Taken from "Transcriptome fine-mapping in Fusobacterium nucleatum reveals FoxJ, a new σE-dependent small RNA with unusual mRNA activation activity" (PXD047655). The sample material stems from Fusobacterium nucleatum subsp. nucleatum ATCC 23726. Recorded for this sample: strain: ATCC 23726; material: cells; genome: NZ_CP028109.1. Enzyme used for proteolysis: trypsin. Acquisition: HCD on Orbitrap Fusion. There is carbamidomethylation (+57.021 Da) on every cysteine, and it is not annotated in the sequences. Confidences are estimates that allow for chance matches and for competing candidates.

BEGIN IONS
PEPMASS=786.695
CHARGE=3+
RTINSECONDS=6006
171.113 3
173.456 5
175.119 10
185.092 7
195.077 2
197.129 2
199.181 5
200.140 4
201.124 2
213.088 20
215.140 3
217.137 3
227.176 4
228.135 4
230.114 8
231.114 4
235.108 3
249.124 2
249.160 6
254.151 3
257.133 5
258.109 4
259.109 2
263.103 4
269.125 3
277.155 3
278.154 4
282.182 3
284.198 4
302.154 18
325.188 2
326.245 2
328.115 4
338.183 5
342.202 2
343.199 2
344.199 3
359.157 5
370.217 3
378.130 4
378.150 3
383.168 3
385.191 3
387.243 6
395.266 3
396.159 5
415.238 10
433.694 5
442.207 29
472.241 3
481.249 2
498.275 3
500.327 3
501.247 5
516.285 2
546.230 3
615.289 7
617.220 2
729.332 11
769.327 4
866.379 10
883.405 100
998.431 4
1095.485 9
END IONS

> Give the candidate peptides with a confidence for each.
IGMILTQEFDDPDPGNNYYR, high

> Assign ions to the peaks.
* 175.119 = y1 +R
* 338.183 = y2 +Y
* 501.247 = y3 +Y
* 615.289 = y4 +N
* 729.332 = y5 +N
* 883.405 = y7 +PG
* 442.207 = y7++
* 998.431 = y8 +D
* 1095.485 = y9 +P
* 171.113 = b2 +IG
* 302.154 = b3 +M
* 415.238 = b4 +I
* 769.327 = y6-NH3
* 866.379 = y7-NH3
* 433.694 = y7-NH3++
* 387.243 = a4
* 185.092 = internal DP-CO
* 197.129 = internal LT-H2O
* 199.181 = internal IL-CO
* 213.088 = internal DP
* 215.140 = internal LT
* 227.176 = internal IL
* 230.114 = internal TQ
* 235.108 = internal FD-CO
* 258.109 = internal QE
* 263.103 = internal FD
* 269.125 = internal PGN
* 325.188 = internal LTQ-H2O
* 328.115 = internal DDP
* 343.199 = internal LTQ
* 359.157 = internal TQE
* 378.130 = internal FDD
* 383.168 = internal PGNN
* 472.241 = internal LTQE
* 546.230 = internal PGNNY

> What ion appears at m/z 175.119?
m/z 175.119 is labelled y1, which refers to the last residue (R), charge 1+.